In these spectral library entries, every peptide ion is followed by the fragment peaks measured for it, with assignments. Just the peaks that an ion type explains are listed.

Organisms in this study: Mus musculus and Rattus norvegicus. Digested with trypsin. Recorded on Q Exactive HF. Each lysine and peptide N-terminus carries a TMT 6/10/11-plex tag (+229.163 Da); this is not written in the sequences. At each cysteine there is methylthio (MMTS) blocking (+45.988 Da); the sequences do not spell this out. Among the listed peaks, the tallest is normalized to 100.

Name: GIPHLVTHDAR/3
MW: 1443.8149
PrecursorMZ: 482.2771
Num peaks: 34
110.071 42 immonium H
112.087 1 immonium R-NH3
158.092 7 y1-NH3
175.118 17 y1
207.123 4 int. PH-CO
211.118 2 int. TH-CO
229.128 5 y2-NH3
230.169 19 intact tag
235.117 3 int. PH
239.113 9 int. TH
246.155 54 y2
249.623 4 y4++
253.092 11 int. HD
259.195 7 a1
287.190 39 b1
317.695 48 b4++
354.139 9 int. THD
361.181 5 y3
372.279 35 a2
374.237 9 b5++
400.273 100 b2
423.770 2 b6++
453.206 3 int. VTHD
469.331 2 a3
497.325 16 b3
498.240 7 y4
582.259 1 y5-NH3
599.286 24 y5
600.338 6 b9++
606.388 5 a4
634.384 16 b4
698.354 27 y6
811.438 10 y7
846.535 2 b6
Reliability: 0.99

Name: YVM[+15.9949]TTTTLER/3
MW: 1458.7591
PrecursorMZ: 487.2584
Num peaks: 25
112.086 5 immonium R-NH3
136.075 9 immonium Y
158.091 12 y1-NH3
175.107 5 int. TT-CO
175.118 44 y1
185.091 26 int. TT-H2O
187.143 12 int. TL-CO
203.101 6 int. TT
215.137 11 int. TL
230.169 100 intact tag
243.132 7 int. LE
287.134 9 y2-NH3
304.159 12 y2
365.236 40 a1
393.231 89 b1
417.243 20 y3
464.304 21 a2
492.299 85 b2
518.290 34 y4
619.337 59 y5
639.334 17 b3
720.386 16 y6
722.372 6 b4-H2O
740.381 7 b4
821.430 8 y7
Reliability: 0.99

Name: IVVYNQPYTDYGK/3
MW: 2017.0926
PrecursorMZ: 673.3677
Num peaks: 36
136.075 81 immonium Y
230.169 91 intact tag
233.127 32 int. PY-CO
237.122 3 int. YT-CO
243.107 3 int. NQ
261.122 13 int. PY
265.117 3 int. YT
278.112 11 int. YN
315.257 32 a1
343.252 61 b1
344.158 3 int. PYT-H2O
362.169 2 int. PYT
376.273 18 y1
406.170 2 int. YNQ
414.326 9 a2
433.294 65 y2
442.320 90 b2
477.194 12 int. PYTD
513.393 7 a3
527.772 9 y7-H2O++
536.776 8 y7++
541.388 100 b3
596.357 47 y3
676.456 3 a4
704.451 34 b4
711.383 42 y4
790.497 2 a5
794.418 3 y5-H2O
812.430 48 y5
818.493 36 b5
918.555 9 a6
929.524 10 b6-NH3
946.551 47 b6
975.494 11 y6
1054.535 3 y7-H2O
1072.543 32 y7
Reliability: 0.99

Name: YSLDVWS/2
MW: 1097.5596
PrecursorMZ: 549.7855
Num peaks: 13
159.091 97 immonium W
230.169 23 intact tag
292.127 5 y2
365.237 8 a1
393.231 10 b1
452.268 5 a2
462.252 1 b2-H2O
480.263 13 b2
565.352 3 a3
593.346 6 b3
708.372 100 b4
779.446 5 a5
807.440 29 b5
Reliability: 0.99

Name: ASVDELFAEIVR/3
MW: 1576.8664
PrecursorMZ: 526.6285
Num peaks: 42
112.086 3 immonium R-NH3
120.080 100 immonium F
158.091 7 y1-NH3
173.091 6 int. AE-CO
175.118 28 y1
185.164 4 int. IV-CO
191.117 13 int. FA-CO
201.086 14 int. AE
213.158 3 int. IV
215.138 9 int. EL-CO
219.111 18 int. FA
230.169 24 intact tag
233.163 4 int. LF-CO
243.132 3 int. EL
245.075 6 int. DE
257.159 10 y2-NH3
261.158 1 int. LF
273.211 9 a1
274.186 8 y2
301.205 20 b1
314.168 6 int. AEI
348.153 11 int. FAE
360.242 8 a2
370.226 3 b2-H2O
370.245 1 y3-NH3
387.269 19 y3
388.237 31 b2
459.310 7 a3
469.296 3 b3-H2O
487.305 18 b3
498.300 3 y4-H2O
516.311 30 y4
587.348 63 y5
602.331 84 b4
703.378 16 a5
713.364 1 b5-H2O
731.373 95 b5
734.415 55 y6
816.462 6 a6
826.447 3 b6-H2O
844.456 37 b6
847.498 7 y7
Reliability: 0.99

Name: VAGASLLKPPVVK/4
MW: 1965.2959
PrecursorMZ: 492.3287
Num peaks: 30
169.133 10 int. PV-CO
173.128 2 int. SL-CO
195.112 3 int. PP
197.127 7 int. PV
201.122 2 int. SL
230.169 100 intact tag
294.179 3 int. PPV
301.242 12 a1
329.236 17 b1
336.234 11 y4++
376.273 31 y1
384.760 26 y5++
400.274 10 b2
457.294 18 b3
471.347 12 int. LK
475.341 33 y2
500.337 6 a4
528.331 22 b4
563.387 12 y6++
574.409 13 y3
587.372 9 a5
597.353 21 b5-H2O
599.897 39 b8++
615.363 33 b5
619.928 10 y7++
671.461 25 y4
700.451 3 a6
710.439 2 b6-H2O
728.447 15 b6
768.514 32 y5
Reliability: 0.99